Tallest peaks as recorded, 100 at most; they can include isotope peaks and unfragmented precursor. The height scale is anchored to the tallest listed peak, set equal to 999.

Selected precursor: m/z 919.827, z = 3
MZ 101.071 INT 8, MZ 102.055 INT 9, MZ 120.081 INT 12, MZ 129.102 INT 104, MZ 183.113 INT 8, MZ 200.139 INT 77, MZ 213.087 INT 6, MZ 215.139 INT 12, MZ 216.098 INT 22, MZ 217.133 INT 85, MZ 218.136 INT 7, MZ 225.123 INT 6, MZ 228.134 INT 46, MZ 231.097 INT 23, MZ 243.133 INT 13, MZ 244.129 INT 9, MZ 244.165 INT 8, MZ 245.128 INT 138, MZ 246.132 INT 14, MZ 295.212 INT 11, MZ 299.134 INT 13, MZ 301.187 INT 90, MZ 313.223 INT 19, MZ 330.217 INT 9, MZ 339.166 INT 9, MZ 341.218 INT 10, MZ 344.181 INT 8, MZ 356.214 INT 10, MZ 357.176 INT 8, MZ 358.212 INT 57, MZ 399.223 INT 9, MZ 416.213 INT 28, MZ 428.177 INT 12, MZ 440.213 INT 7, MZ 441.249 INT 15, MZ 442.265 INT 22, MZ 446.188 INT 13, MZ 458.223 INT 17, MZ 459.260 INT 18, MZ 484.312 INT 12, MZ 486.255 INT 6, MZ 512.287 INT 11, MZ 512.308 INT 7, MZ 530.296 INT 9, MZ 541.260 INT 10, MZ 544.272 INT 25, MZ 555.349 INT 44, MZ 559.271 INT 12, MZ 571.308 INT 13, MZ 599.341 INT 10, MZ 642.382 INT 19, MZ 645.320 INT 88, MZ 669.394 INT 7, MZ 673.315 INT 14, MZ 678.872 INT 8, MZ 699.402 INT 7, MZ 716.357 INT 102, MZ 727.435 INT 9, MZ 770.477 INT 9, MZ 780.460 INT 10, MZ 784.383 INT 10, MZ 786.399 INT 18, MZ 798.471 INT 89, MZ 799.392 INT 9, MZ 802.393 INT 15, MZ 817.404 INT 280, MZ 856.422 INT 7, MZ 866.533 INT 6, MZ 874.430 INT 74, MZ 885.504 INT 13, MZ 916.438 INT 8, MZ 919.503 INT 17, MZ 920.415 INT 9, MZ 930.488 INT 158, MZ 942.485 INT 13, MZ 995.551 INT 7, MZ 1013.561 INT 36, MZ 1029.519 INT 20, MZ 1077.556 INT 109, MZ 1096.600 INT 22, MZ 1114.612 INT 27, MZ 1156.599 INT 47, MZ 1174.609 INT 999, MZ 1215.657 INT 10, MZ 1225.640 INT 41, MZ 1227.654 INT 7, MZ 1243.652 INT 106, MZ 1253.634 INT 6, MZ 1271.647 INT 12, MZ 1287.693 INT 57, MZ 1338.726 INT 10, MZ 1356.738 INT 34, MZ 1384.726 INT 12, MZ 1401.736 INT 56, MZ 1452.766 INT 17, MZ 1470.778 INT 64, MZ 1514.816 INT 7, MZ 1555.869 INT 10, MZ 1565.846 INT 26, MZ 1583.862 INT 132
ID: AKIELSGVSQTEINLPFITATQDGPK
Confidence: 0.99
Also possible: none found
Mods: none
Elemental formula: C122H201N31O41
Calculated mass: 2756.4596 Da
Bond coverage: 23 of 25
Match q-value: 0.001
Protein match: Chaperone protein DnaK2 (dnaK2, P22358)
Observed mass: 2756.459 Da
Interpreted peaks: 101.071 is imm. Q, 102.055 is imm. E, 120.081 is imm. F, 129.102 is y1-18, 183.113 is b2-17, 200.139 is b2, 213.087 is internal TE-18, 215.139 is internal IT, 216.098 is internal SQ, 217.133 is internal PF-28, 218.136 is internal PF-28+i, 225.123 is internal IE-18, 228.134 is internal IN, 231.097 is internal TE, 243.133 is internal IE, 244.129 is internal SGV, 244.165 is y2, 245.128 is internal PF, 246.132 is internal PF+i, 295.212 is b3-18, 301.187 is y3, 313.223 is b3, 339.166 is internal EIN-18, 341.218 is internal INL, 344.181 is internal TEI, 357.176 is internal EIN, 358.212 is internal LPF, 416.213 is y4, 442.265 is b4, 446.188 is internal SQTE, 458.223 is internal TEIN, 459.260 is internal PFIT, 484.312 is internal KIEL, 530.296 is internal PFITA, 544.272 is y5, 555.349 is b5, 642.382 is b6, 645.320 is y6, 678.872 is b13^2, 699.402 is b7, 716.357 is y7, 770.477 is a8, 780.460 is b8-18, 798.471 is b8, 799.392 is y8-18, 817.404 is y8, 885.504 is b9, 930.488 is y9, 995.551 is b10-18, 1013.561 is b10, 1077.556 is y10, 1096.600 is b11-18, 1114.612 is b11, 1156.599 is y11-18, 1174.609 is y11, 1215.657 is a12, 1225.640 is b12-18, 1243.652 is b12, 1287.693 is y12, 1338.726 is b13-18, 1356.738 is b13, 1401.736 is y13, 1452.766 is b14-18, 1470.778 is b14, 1514.816 is y14, 1555.869 is a15, 1565.846 is b15-18, 1583.862 is b15

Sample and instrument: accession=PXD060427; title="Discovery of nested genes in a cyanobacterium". Source organism: Synechocystis sp. PCC 6803. Conditions of this sample: strain: PCC 6803; material: cells; genotype: wild type with plasmid pVZ322S expressing Slr1079-3xFLAG; treatment: bait: Slr1079-3xFLAG; time: 24 h after rhamnose induction; medium: CD medium (high-density cultivation); extract: anti-FLAG co-immunoprecipitation eluate. Protease used: trypsin. The instrument was Q Exactive HF. Peaks come from MaxQuant's processed lists, in which most multiply charged fragments are given as 1+.